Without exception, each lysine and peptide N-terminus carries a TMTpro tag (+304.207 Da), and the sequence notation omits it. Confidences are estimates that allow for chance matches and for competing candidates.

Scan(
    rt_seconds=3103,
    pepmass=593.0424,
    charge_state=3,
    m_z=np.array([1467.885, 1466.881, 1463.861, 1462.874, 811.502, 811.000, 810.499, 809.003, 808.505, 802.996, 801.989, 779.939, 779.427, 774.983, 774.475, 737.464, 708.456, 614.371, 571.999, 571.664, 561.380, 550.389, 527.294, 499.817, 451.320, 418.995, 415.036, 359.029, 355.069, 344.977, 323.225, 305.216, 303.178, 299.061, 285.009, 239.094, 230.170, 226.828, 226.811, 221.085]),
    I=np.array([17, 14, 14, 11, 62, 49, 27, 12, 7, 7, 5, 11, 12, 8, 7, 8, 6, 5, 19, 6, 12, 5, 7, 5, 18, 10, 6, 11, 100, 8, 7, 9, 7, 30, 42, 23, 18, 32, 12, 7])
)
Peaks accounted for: 451.32 -> y1, 305.22 -> intact tag, 708.46 -> y4, 550.39 -> y2, 499.82 -> b4++, 614.37 -> b7++
Proposed sequence: GKGFAGTVK (confidence 90%)
PTMs: only the fixed ones
Formula: C63[13C]21H140N14[15N]6O20
Monoisotopic mass: 1776.1079 Da
Bond coverage: 4 of 8
Measured neutral mass: 1776.105 Da

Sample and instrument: For digestion, trypsin was used. Run on Orbitrap Fusion Lumos.